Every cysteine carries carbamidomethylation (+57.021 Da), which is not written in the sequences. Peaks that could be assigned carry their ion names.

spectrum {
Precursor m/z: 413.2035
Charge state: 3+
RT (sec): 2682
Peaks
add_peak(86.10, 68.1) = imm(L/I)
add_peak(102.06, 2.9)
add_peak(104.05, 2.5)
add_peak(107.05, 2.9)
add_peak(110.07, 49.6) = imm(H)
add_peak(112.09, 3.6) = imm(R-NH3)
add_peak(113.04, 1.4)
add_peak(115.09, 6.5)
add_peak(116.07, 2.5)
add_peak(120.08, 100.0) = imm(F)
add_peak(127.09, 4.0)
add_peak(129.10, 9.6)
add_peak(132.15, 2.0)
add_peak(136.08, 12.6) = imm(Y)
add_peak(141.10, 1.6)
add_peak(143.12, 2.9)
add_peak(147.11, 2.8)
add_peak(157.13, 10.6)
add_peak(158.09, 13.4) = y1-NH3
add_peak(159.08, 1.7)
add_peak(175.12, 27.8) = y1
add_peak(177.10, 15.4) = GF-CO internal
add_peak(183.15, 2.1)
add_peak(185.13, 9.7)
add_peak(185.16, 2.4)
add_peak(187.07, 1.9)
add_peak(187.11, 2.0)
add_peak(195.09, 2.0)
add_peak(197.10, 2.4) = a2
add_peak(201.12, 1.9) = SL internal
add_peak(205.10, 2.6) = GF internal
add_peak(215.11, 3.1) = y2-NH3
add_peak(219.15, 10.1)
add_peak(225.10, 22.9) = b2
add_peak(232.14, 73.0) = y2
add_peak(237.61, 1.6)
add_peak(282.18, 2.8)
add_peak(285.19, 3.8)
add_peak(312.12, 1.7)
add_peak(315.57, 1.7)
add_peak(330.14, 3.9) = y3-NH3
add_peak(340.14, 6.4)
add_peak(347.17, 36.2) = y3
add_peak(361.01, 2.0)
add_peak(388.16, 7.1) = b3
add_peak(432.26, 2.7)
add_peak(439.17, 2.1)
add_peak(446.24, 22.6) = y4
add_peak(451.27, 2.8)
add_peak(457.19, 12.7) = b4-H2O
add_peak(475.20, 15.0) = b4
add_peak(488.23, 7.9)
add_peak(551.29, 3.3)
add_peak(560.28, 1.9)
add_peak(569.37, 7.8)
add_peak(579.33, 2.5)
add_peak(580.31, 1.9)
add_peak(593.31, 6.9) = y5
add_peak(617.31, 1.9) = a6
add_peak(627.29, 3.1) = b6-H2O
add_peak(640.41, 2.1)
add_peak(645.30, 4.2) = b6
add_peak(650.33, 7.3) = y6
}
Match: HSYSLGFVDGR [high]
Calculated monoisotopic mass: 1236.5887 Da
Precursor mass error: -0.1 ppm
Bond coverage: 9 of 10
Protein's organism: Felis catus

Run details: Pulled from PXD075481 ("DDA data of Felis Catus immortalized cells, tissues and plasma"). Sample: Felis catus. Peptides were generated by digestion with trypsin. Data were collected with HCD fragmentation on Q Exactive HF.